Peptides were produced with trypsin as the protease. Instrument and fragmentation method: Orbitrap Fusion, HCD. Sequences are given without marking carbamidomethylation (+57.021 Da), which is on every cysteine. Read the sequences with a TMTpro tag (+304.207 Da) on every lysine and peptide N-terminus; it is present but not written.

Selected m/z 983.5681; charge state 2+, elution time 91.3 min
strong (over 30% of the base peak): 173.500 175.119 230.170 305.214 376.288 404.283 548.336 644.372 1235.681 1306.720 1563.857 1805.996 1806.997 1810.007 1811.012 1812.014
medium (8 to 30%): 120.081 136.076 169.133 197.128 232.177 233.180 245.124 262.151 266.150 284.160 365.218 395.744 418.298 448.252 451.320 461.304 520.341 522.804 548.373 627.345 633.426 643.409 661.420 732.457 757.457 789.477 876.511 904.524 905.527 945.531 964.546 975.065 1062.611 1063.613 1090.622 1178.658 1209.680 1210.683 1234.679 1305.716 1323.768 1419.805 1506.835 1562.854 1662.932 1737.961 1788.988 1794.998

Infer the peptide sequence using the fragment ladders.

The precursor's neutral mass is 1965.122 Da, given m/z 983.5681 and charge 2+.

Series: y; read from: C-terminus; start: water plus a proton (19.018):
y1 175.119: +156.101 = R
y2 262.151: +87.032 = S
y4 448.252: +186.101 = a gap that may be S + V (this step gives no order)
y6 644.372: +196.120 = a gap that may be P + V (this step gives no order)
y7 757.457: +113.085 = L/I
y8 904.524: +147.067 = F
y? 1090.622: +186.098 = a gap that may be W, or S + V (this step gives no order)
y? 1234.679: +144.057 = a gap that may be G + S (this step gives no order)
y? 1305.716: +71.037 = A
y? 1562.854: +257.138 = a gap that may be R + T (this step gives no order)
Subtract the last y ion from the whole peptide (MH+): 403.27 = V with the terminal +304.21

b ions in order from the N-terminus, measured from a proton (1.007):
b1 404.283: +403.276 = V with the terminal +304.21
b2 461.304: +57.021 = G
b3 548.336: +87.032 = S
b4 661.420: +113.084 = L/I
b5 732.457: +71.037 = A
b6 789.477: +57.020 = G
b7 876.511: +87.034 = S
b9 1062.611: +186.100 = a gap that may be S + V (this step gives no order)
b10 1209.680: +147.069 = F
b12 1419.805: +210.125 = a gap that may be L/I + P (this step gives no order)

Given the precursor mass, the b ion at 1419.805 and the y ion at 644.372 break bonds that are 97.04 apart: P
Given the precursor mass, the b ion at 1419.805 and the y ion at 448.252 break bonds that are 99.08 apart: V

Together the steps give VGSLAGS[gap 186.100]FLPV[gap 186.101]SR, with each open stretch written as its mass. Each L may be isoleucine.

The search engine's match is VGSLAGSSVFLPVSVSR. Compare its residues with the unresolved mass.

SV accounts for the 186.100 gap (calc. 186.100).
SV accounts for the 186.101 gap (calc. 186.100).
Calculated mass 1965.122 Da; observed 1965.122 Da.

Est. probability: 99%
Matched peaks: 120.081 [F immonium], 169.133 [int PV-28], 175.119 [y1], 197.128 [int PV], 245.124 [y2-17], 262.151 [y2], 266.150 [int PVS-18], 284.160 [int PVS], 305.214 [whole tag], 376.288 [a1], 404.283 [b1], 448.252 [y4], 461.304 [b2], 520.341 [a3], 548.336 [b3], 627.345 [y6-17], 633.426 [a4], 643.409 [b4-18], 644.372 [y6], 661.420 [b4], 732.457 [b5], 757.457 [y7], 789.477 [b6], 876.511 [b7], 904.524 [y8], 945.531 [b8-18], 1062.611 [b9], 1090.622 [y10], 1209.680 [b10], 1210.683 [b10 isotope], 1234.679 [y12], 1305.716 [y13], 1419.805 [b12], 1562.854 [y16]